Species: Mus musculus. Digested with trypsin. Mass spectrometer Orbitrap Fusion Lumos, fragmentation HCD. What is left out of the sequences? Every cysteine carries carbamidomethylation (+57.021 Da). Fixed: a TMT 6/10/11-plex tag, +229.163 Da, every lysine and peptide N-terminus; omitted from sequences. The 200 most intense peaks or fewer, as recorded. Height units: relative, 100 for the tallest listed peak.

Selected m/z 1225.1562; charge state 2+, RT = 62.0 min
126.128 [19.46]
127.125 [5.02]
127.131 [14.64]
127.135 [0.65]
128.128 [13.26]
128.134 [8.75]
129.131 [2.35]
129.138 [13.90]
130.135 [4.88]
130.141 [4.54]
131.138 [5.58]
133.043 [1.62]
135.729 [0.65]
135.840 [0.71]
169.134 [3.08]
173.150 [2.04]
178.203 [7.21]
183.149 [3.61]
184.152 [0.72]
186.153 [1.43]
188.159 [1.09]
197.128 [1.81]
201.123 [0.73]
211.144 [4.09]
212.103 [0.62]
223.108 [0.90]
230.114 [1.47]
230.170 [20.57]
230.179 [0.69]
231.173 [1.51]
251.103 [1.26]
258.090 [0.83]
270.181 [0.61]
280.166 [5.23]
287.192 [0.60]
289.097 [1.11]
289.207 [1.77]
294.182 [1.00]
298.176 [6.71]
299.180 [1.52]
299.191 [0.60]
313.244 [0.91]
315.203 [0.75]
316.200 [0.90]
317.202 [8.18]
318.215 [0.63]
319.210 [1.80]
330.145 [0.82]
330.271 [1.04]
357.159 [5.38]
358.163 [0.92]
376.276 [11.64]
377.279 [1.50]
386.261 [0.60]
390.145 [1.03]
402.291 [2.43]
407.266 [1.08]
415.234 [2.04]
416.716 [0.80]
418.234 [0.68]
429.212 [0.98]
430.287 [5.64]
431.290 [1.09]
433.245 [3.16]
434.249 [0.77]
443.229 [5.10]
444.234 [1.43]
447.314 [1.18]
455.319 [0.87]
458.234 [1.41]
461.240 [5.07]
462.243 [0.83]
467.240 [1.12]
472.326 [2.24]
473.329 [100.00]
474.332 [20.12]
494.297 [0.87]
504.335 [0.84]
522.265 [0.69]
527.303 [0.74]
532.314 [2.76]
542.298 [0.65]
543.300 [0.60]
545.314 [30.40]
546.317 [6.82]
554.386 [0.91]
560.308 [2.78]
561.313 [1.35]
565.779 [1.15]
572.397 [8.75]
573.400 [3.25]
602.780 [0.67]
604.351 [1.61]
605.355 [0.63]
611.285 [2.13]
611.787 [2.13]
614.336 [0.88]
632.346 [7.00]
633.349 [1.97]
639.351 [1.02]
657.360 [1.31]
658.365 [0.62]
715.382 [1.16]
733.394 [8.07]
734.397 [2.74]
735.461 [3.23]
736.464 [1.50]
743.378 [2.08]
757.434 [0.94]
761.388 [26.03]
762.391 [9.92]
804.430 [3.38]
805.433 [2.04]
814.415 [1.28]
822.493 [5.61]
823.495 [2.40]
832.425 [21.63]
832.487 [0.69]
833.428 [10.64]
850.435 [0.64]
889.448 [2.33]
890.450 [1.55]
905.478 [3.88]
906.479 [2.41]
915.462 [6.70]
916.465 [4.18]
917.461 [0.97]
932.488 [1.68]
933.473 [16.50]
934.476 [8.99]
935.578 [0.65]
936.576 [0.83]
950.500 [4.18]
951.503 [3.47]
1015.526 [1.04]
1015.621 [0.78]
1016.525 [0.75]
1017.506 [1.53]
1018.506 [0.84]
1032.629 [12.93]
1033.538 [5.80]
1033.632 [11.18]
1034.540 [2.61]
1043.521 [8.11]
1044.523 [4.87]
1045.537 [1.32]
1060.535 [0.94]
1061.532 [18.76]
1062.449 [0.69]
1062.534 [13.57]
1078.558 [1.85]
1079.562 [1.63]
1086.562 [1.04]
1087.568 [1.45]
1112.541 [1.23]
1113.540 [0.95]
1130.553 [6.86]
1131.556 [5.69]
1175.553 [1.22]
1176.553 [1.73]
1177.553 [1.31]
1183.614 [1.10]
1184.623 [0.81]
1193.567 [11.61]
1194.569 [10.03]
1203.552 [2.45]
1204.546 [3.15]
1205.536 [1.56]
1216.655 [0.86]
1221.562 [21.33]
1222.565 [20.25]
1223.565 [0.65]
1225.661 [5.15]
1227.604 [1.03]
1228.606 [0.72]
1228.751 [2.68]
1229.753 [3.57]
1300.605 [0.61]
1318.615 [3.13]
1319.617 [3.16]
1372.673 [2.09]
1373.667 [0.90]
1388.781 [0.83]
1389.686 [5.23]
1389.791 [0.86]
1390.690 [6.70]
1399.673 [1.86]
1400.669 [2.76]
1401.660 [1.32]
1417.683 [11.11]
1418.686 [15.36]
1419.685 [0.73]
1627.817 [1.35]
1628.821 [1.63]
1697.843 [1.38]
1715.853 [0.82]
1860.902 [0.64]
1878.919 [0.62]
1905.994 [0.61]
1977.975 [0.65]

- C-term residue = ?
  K, lysine.

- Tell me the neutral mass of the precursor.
  Multiplying (m/z − 1.00728) by 2 gives a neutral mass of 2448.298 Da.

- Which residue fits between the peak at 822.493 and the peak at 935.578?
  Observed 113.085, residue mass 113.084, matched to leucine or isoleucine (L/I).

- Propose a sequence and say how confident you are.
  SLDSEATQCPVPLSYVPK [very strong, 99%]

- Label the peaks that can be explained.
  126.13 is reporter ion, 127.13 is reporter ion, 127.13 is reporter ion, 127.14 is reporter ion, 128.13 is reporter ion, 128.13 is reporter ion, 129.13 is reporter ion, 129.14 is reporter ion, 130.14 is reporter ion, 130.14 is reporter ion, 131.14 is reporter ion, 133.04 is immonium C(cam), 169.13 is internal PV-CO, 183.15 is internal PL-CO, 184.15 is internal PL-CO M+1, 197.13 is internal PV, 201.12 is internal LS, 211.14 is internal PL, 212.10 is internal TQ-H2O, 223.11 is internal SY-CO, 230.11 is internal TQ, 230.17 is cleaved tag, 231.17 is cleaved tag M+1, 251.10 is internal SY, 258.09 is internal CP, 280.17 is internal PLS-H2O, 289.10 is internal QC, 289.21 is a1, 294.18 is internal PVP, 298.18 is internal PLS, 299.18 is internal PLS M+1, 317.20 is b1, 357.16 is internal CPV, 358.16 is internal CPV M+1, 376.28 is y1, 377.28 is y1 M+1, 390.15 is internal TQC, 402.29 is a2, 407.27 is internal PVPL, 430.29 is b2, 431.29 is b2 M+1, 455.32 is y2-H2O, 461.24 is internal PLSY, 462.24 is internal PLSY M+1, 473.33 is y2, 474.33 is y2 M+1, 494.30 is internal PVPLS, 527.30 is b3-H2O, 545.31 is b3, 546.32 is b3 M+1, 554.39 is y3-H2O, 560.31 is internal PLSYV, 561.31 is internal PLSYV M+1, 572.40 is y3, 573.40 is y3 M+1, 604.35 is a4, 605.36 is a4 M+1, 614.34 is b4-H2O, 632.35 is b4, 633.35 is b4 M+1, 657.36 is internal PVPLSY, 658.37 is internal PVPLSY M+1, 733.39 is a5, 734.40 is a5 M+1, 735.46 is y4, 736.46 is y4 M+1, 743.38 is b5-H2O, 761.39 is b5, 762.39 is b5 M+1, 804.43 is a6, 805.43 is a6 M+1, 814.42 is b6-H2O, 822.49 is y5, 823.50 is y5 M+1, 832.43 is b6, 833.43 is b6 M+1, 905.48 is a7, 906.48 is a7 M+1, 915.46 is b7-H2O, 916.47 is b7-H2O M+1, 917.46 is b7-H2O M+2, 933.47 is b7, 934.48 is b7 M+1, 935.58 is y6, 1032.63 is y7, 1033.54 is a8, 1033.63 is y7 M+1, 1034.54 is a8 M+1, 1043.52 is b8-H2O, 1044.52 is b8-H2O M+1, 1061.53 is b8, 1062.53 is b8 M+1, 1193.57 is a9, 1194.57 is a9 M+1, 1203.55 is b9-H2O, 1204.55 is b9-NH3, 1221.56 is b9, 1222.57 is b9 M+1, 1223.57 is b9 M+2, 1228.75 is y9, 1229.75 is y9 M+1, 1300.61 is b10-H2O, 1318.62 is b10, 1319.62 is b10 M+1, 1388.78 is y10, 1389.69 is a11, 1389.79 is y10 M+1, 1390.69 is a11 M+1, 1399.67 is b11-H2O, 1400.67 is b11-NH3, 1417.68 is b11, 1418.69 is b11 M+1, 1419.69 is b11 M+2, 1627.82 is b13, 1628.82 is b13 M+1, 1860.90 is b15-NH3

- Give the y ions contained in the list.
  y1, y2, y3, y4, y5, y6, y7, y9 and y10.

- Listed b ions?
  b1, b2, b3, b4, b5, b6, b7, b8, b9, b10, b11 and b13.

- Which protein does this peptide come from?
  UDP-glucuronosyltransferase 1A1 (Ugt1a1, Q63886), residues 180 to 197 (shared; other genes: 1).

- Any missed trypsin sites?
  Zero.